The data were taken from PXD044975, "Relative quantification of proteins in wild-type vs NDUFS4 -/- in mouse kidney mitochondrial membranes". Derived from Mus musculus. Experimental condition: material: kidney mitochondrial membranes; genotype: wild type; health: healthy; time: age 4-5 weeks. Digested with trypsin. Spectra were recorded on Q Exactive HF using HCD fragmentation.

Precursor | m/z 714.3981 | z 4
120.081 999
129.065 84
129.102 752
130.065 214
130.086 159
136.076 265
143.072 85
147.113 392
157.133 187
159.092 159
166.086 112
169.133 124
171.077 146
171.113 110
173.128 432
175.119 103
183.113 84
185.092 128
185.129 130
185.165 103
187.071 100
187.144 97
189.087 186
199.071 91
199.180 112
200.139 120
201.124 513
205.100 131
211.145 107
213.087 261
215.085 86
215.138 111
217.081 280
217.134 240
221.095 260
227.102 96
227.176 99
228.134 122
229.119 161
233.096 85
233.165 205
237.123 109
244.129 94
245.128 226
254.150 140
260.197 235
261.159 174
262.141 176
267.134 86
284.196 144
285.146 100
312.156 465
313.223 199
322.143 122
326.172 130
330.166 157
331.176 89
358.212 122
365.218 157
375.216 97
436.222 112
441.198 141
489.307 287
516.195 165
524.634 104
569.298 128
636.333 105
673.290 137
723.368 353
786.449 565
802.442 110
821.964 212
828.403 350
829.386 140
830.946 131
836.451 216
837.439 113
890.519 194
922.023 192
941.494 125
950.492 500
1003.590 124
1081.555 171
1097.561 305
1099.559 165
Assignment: KALPSSEDLASLAPDLDKITESLSLLK
Estimated probability: 99%
Formula: C126H216N30O44; Theoretical neutral mass: 2853.5587 Da; Precursor error: +1.6 ppm; Cleavages seen: 12 of 26; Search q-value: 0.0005; Precursor neutral mass: 2853.563 Da; Order taken from the database: K1-A2, P4-D8, P14-I19, T20-S24
Peak annotations: 129.10 [y1-H2O], 786.45 [y14^2], 312.16 [internal-ESL-H2O], 147.11 [y1], 828.40 [b8], 260.20 [y2], 821.96 [y15^2], 313.22 [b3], 890.52 [y8], 922.02 [y17^2], 1081.56 [b11-H2O], 1099.56 [b11], 516.20 [internal-PSSED], 130.09 [y1-NH3], 330.17 [internal-ESL], 441.20 [internal-PDLD], 326.17 [internal-PDL], 941.49 [b9], 200.14 [b2], 524.63 [y14^3], 187.14 [y3^2], 183.11 [b2-NH3]